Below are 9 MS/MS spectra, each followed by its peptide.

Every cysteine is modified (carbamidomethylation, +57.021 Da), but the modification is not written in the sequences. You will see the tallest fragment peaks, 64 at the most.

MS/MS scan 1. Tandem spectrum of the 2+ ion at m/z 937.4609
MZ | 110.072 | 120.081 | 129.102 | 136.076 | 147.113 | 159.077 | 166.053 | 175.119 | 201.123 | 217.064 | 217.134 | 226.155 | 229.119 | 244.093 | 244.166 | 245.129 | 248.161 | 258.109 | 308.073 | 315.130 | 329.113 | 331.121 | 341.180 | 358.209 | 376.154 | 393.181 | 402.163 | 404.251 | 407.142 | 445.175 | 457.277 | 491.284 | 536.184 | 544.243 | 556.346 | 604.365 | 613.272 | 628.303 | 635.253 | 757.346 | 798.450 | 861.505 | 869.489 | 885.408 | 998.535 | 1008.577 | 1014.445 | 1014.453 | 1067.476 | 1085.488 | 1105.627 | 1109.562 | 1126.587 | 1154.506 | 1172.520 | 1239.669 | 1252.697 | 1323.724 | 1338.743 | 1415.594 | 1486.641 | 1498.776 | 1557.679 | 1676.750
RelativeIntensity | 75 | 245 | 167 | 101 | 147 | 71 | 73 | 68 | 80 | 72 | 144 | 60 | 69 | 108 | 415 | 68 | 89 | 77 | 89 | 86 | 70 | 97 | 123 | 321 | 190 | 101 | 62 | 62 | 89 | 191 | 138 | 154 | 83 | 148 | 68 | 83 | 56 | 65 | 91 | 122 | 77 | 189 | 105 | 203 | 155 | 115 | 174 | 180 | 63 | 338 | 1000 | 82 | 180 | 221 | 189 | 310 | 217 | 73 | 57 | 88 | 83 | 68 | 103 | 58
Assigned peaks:
mz,ion
244.166,y2
358.209,y3
1239.669,y11
376.154,b3
1126.587,y10
129.102,y1-H2O
998.535,y9
147.113,y1
457.277,y4
341.180,y3-NH3
869.489,y8
635.253,b5
407.142,int(M[Oxidation]CV)
315.130,int(EAN)
536.184,b4
1109.562,y10-NH3
201.123,a2
798.450,y7
229.119,b2
556.346,y5
1498.776,y13
226.155,y2-H2O
1338.743,y12
Match: DLM[Oxidation]CVLQEANQVVNPK (99%)
Neutral mass: 1872.907 Da

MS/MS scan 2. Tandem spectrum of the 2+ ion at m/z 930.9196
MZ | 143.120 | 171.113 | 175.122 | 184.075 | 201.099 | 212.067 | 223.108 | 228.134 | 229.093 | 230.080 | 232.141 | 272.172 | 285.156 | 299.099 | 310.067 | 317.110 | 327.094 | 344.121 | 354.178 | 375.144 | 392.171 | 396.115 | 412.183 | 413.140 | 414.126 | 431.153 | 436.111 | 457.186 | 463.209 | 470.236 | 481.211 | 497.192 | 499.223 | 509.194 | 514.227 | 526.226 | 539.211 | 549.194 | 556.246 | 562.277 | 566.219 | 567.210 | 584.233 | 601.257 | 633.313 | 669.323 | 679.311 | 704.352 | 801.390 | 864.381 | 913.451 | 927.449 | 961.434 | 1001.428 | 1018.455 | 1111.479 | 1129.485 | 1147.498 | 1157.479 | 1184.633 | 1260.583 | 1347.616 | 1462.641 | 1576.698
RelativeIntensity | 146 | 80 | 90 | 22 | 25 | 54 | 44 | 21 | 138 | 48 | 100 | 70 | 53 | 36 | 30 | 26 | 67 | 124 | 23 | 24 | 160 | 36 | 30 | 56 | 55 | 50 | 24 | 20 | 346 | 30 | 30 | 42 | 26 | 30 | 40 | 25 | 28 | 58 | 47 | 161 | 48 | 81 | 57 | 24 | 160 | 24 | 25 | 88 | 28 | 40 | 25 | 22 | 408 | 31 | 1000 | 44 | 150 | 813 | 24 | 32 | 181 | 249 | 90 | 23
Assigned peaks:
mz,ion
1018.455,y10
1147.498,y11
961.434,y9
463.209,y4
1347.616,y13
1260.583,y12
562.277,y5
392.171,y3
633.313,y6
1129.485,y11-H2O
143.120,a2
229.093,int(NN)
344.121,int(NND)
232.141,y2
175.122,y1
1462.641,y14
704.352,y7
171.113,b2
584.233,b6-NH3
285.156,b3
431.153,int(NNDS)
864.381,y8
514.227,b5
299.099,int(NDS-H2O)
1001.428,y10-NH3
317.110,int(NDS)
201.099,int(NN-CO)
375.144,y3-NH3
601.257,b6
1157.479,b11
1576.698,y15
228.134,int(IN)
Match: GINNDSIEGPCAAVACGR (99%)
Neutral mass: 1859.825 Da

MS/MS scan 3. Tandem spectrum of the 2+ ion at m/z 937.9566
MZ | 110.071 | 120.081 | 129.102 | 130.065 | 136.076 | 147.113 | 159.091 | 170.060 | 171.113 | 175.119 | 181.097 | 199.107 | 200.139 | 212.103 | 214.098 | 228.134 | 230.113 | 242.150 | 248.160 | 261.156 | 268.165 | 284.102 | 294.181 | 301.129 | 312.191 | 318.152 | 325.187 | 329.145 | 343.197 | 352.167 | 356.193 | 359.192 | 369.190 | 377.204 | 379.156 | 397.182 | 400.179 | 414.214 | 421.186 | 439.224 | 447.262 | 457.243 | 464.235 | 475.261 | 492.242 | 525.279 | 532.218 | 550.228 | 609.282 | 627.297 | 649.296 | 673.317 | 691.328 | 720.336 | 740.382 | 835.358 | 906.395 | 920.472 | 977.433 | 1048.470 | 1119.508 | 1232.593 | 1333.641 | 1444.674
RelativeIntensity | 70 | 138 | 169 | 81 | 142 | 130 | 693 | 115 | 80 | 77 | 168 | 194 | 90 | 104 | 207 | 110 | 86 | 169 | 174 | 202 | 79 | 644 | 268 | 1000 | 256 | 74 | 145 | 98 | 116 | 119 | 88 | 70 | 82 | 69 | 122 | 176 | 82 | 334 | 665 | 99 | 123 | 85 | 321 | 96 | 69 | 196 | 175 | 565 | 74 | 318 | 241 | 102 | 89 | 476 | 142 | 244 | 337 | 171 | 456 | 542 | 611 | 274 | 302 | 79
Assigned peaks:
mz,ion
301.129,b2
159.091,immonium W
421.186,y4
284.102,b2-NH3
1119.508,y12
550.228,y5
1048.470,y11
720.336,y7
977.433,y10
906.395,y9
414.214,b3
1333.641,y14
1232.593,y13
835.358,y8
649.296,y6
261.156,y3
397.182,b3-NH3
532.218,y5-H2O
242.150,int(LQ)
129.102,y1-H2O
325.187,int(LQT-H2O)
147.113,y1
343.197,int(LQT)
228.134,int(NL)
212.103,int(QT-H2O)
329.145,int(AAAD)
200.139,int(NL-CO)
356.193,int(NLQ)
230.113,int(QT)
457.243,int(NLQT)
171.113,int(AV)
1444.674,y15-NH3
Match: WNLQTLAAAADAVECGGK (99%)
Neutral mass: 1873.899 Da

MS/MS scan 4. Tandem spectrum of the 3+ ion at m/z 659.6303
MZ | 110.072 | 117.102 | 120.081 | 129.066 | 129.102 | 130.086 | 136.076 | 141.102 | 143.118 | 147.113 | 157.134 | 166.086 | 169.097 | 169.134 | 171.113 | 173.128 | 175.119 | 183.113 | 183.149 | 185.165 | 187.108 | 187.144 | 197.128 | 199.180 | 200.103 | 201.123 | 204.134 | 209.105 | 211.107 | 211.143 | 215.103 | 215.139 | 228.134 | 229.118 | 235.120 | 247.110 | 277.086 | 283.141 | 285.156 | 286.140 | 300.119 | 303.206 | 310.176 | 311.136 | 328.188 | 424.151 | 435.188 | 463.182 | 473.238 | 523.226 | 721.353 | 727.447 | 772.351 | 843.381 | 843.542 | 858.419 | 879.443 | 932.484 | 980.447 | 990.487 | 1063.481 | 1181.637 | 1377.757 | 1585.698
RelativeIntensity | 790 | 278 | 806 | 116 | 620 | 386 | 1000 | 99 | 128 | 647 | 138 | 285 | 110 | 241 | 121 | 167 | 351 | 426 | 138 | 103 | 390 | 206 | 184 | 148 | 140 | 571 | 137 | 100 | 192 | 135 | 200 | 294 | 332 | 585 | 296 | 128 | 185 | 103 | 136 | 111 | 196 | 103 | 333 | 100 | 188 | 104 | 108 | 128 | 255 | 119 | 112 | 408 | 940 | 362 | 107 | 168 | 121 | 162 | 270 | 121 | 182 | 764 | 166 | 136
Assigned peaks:
mz,ion
136.076,immonium Y
772.351,y6
120.081,immonium F
110.072,immonium H
147.113,y1
129.102,y1-H2O
229.118,b2
201.123,a2
187.108,int(DV-CO)
130.086,y1-NH3
843.381,y7
310.176,y2
980.447,y8
473.238,y3
215.103,int(DV)
300.119,int(PSD)
211.107,b2-H2O
328.188,b3
277.086,int(M[Oxidation]E)
1063.481,y9-CH4SO
1585.698,y13-CH4SO
247.110,int(VM[Oxidation])
463.182,int(PSDY)
169.097,int(AP)
424.151,int(M[Oxidation]EF)
209.105,int(HA)
141.102,int(AP-CO)
Match: LDVM[Oxidation]EFVM[Oxidation]HAPSDYYK (99%)
Neutral mass: 1975.869 Da

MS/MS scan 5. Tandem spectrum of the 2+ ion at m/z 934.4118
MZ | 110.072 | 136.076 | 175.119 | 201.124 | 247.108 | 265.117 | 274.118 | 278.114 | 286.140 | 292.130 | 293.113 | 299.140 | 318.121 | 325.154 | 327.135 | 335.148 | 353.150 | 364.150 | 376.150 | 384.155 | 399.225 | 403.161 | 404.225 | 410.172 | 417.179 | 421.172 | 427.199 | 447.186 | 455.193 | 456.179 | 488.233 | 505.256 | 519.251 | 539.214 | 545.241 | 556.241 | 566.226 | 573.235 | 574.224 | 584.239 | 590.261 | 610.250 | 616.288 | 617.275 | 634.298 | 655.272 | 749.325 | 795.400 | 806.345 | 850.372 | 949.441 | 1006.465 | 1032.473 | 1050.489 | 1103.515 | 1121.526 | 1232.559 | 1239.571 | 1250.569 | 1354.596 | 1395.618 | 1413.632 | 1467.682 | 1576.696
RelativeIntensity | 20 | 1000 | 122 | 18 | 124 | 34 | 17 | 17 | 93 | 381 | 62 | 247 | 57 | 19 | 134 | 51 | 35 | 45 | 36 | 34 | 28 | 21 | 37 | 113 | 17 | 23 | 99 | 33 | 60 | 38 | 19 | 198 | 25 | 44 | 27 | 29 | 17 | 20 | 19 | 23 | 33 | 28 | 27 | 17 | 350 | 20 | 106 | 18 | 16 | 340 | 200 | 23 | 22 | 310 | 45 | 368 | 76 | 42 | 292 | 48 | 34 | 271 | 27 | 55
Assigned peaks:
mz,ion
136.076,immonium Y
292.130,b3
1121.526,y10
634.298,y5
850.372,y7
1050.489,y9
1250.569,y11
1413.632,y12
299.140,int(YY-CO)
949.441,y8
505.256,y4
327.135,int(YY)
175.119,y1
749.325,y6
427.199,a4
1232.559,y11-H2O
293.113,int(YE)
455.193,b4
318.121,y2-NH3
1576.696,y13
335.148,y2
1103.515,y10-H2O
364.150,int(YEA)
456.179,int(YYE)
1395.618,y12-H2O
265.117,int(YE-CO)
616.288,y5-H2O
1032.473,y9-H2O
488.233,y4-NH3
201.124,int(TV)
274.118,b3-H2O
617.275,y5-NH3
Match: GAYYYEATVTDEGLCR (99%)
Neutral mass: 1866.809 Da

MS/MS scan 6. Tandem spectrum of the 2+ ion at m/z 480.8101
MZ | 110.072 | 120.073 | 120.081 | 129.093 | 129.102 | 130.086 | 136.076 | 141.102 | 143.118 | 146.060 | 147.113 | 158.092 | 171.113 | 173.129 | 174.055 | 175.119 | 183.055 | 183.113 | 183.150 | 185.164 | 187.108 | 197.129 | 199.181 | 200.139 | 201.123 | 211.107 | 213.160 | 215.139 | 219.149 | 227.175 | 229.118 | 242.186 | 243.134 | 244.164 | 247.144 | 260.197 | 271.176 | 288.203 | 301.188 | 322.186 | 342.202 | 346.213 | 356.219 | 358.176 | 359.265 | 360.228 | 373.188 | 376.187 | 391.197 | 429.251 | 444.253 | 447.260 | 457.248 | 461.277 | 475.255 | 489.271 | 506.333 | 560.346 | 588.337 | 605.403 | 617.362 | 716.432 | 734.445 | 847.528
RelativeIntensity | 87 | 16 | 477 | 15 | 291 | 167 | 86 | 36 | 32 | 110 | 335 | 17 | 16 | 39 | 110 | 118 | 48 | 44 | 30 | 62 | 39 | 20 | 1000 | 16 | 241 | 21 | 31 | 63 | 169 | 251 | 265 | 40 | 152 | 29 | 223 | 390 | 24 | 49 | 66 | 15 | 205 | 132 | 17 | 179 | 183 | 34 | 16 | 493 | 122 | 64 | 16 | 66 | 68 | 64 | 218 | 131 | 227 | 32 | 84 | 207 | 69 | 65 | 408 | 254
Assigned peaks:
mz,ion
199.181,a2
376.187,int(EVF)
120.081,immonium F
734.445,y6
260.197,y2
147.113,y1
129.102,y1-H2O
229.118,int(EV)
847.528,y7
227.175,b2
201.123,int(EV-CO)
506.333,y4
247.144,int(VF)
475.255,int(EVFV)
605.403,y5
342.202,int(LEV)
359.265,y3
358.176,int(EVF-H2O)
219.149,int(VF-CO)
130.086,y1-NH3
243.134,int(LE)
346.213,int(VFV)
489.271,int(LEVF)
716.432,y6-H2O
215.139,int(LE-CO)
185.164,int(VL-CO)
242.186,y2-H2O
360.228,int(FVL)
213.160,int(VL)
211.107,int(EV-H2O)
356.219,b3
Match: ILEVFVLK (99%)
Neutral mass: 959.606 Da

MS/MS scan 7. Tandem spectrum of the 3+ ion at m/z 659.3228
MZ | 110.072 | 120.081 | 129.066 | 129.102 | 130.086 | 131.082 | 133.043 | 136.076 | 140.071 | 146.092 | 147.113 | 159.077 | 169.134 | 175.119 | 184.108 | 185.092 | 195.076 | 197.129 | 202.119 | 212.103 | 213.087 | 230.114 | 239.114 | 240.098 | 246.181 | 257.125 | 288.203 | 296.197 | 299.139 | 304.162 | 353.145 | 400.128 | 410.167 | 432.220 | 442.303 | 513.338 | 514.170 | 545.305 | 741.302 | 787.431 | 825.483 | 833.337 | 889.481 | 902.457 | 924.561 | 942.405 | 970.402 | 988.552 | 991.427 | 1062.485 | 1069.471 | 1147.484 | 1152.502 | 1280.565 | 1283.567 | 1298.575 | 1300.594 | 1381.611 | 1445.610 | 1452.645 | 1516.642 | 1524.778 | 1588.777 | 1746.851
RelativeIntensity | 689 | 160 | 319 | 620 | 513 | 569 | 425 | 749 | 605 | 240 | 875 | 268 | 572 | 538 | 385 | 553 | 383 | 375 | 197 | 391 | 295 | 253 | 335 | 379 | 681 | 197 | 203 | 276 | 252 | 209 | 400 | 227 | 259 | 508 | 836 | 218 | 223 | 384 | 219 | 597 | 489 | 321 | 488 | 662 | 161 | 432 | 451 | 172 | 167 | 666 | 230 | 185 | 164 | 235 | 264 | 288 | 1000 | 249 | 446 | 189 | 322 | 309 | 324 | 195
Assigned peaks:
mz,ion
147.113,y1
442.303,y4
136.076,immonium Y
110.072,immonium H
246.181,y2
129.102,y1-H2O
130.086,y1-NH3
825.483,y8-CH4SO
889.481,y8
970.402,b9-H2O
1445.610,b13-H2O
212.103,b2-H2O
1588.777,y14
1516.642,b14-H2O
833.337,b8-H2O
1524.778,y14-CH4SO
213.087,b2-NH3
1298.575,b12-H2O
296.197,int(PVV)
230.114,b2
1069.471,b10-H2O
513.338,y5
202.119,a2
1746.851,y16
988.552,y9
Match: QTGTGYQDHVTQM[Oxidation]APVVK (90%)
Neutral mass: 1974.947 Da

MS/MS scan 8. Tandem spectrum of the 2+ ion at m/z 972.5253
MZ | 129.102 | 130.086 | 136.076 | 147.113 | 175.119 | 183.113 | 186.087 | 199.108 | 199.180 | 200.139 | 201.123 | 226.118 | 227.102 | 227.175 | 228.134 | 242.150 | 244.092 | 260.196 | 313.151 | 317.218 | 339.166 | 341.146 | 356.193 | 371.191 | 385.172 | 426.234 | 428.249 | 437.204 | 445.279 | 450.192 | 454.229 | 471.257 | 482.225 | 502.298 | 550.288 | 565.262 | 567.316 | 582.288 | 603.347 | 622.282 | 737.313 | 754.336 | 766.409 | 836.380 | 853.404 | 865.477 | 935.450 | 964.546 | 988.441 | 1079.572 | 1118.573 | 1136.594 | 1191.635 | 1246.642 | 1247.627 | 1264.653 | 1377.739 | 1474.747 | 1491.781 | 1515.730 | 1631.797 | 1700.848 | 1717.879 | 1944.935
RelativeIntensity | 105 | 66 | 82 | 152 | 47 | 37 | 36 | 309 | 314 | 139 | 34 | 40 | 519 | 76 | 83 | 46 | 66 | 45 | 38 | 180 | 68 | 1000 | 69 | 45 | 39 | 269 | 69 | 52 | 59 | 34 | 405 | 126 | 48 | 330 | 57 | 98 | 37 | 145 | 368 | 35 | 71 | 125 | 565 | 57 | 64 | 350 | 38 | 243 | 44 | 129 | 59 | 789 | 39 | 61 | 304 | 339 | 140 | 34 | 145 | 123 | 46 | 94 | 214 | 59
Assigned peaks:
mz,ion
341.146,int(PEN)
1136.594,y11
766.409,y7
227.102,int(PE)
454.229,int(IPEN)
603.347,y6
865.477,b8
1264.653,y12
502.298,y5
199.180,a2
199.108,int(PE-CO)
1247.627,y12-NH3
964.546,y9
1717.879,y16
317.218,y3
147.113,y1
582.288,int(PENLQ)
1491.781,y14
1377.739,y13
200.139,int(NL-CO)
1079.572,b10
129.102,y1-H2O
1700.848,y16-NH3
228.134,int(NL)
136.076,immonium Y
227.175,b2
428.249,y4-NH3
356.193,int(NLQ)
244.092,int(EN)
130.086,y1-NH3
1246.642,y12-H2O
1118.573,y11-H2O
445.279,y4
550.288,b5-NH3
242.150,int(LQ)
260.196,y2
371.191,int(GDVV)
567.316,b5
186.087,int(QG)
1474.747,y14-NH3
Match: LIPENLQGDVVYTGQGLK (99%)
Neutral mass: 1943.036 Da

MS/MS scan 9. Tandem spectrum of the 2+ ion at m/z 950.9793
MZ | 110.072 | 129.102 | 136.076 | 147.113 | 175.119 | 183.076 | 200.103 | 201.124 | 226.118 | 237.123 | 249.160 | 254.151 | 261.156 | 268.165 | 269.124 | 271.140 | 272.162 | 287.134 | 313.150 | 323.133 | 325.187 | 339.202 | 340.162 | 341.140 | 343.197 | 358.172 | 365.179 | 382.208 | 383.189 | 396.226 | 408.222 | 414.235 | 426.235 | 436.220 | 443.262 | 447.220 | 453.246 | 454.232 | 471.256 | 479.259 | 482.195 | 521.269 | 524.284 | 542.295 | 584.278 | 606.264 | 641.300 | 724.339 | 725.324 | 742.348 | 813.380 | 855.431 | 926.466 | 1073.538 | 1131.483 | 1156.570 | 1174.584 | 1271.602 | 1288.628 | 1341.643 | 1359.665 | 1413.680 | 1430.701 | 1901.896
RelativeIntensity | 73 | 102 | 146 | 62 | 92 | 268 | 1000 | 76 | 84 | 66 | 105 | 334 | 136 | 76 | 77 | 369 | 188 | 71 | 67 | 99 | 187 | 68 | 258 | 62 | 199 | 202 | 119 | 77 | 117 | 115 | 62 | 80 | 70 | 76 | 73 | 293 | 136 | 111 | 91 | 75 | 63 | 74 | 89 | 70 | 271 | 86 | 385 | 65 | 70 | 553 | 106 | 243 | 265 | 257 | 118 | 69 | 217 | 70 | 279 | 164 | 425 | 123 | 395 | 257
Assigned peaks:
mz,ion
200.103,b2
742.348,y7
1359.665,y13
1430.701,y14
641.300,y6
271.140,b3
254.151,int(ASL-H2O)
447.220,y4
1288.628,y12
584.278,y5
183.076,b2-NH3
926.466,y9
340.162,b4-H2O
1073.538,y10
855.431,y8
1174.584,y11
358.172,b4
343.197,int(ASLA)
272.162,int(ASL)
1341.643,y13-H2O
261.156,y2
453.246,b5-H2O
1413.680,y14-NH3
454.232,b5-NH3
129.102,y1-H2O
471.256,b5
524.284,b6-H2O
269.124,int(QAS-H2O)
201.124,int(SL)
110.072,immonium H
443.262,a5
287.134,int(QAS)
1271.602,y12-NH3
725.324,y7-NH3
542.295,b6
1156.570,y11-H2O
724.339,y7-H2O
147.113,y1
Match: AQASLAANTFAITGHGENK (99%)
Neutral mass: 1899.944 Da

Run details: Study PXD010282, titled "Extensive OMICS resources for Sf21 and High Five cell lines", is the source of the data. The study covers Spodoptera frugiperda and Trichoplusia ni. The digest was prepared with trypsin. Fragments with a clear isotope pattern were recalculated as singly charged ions.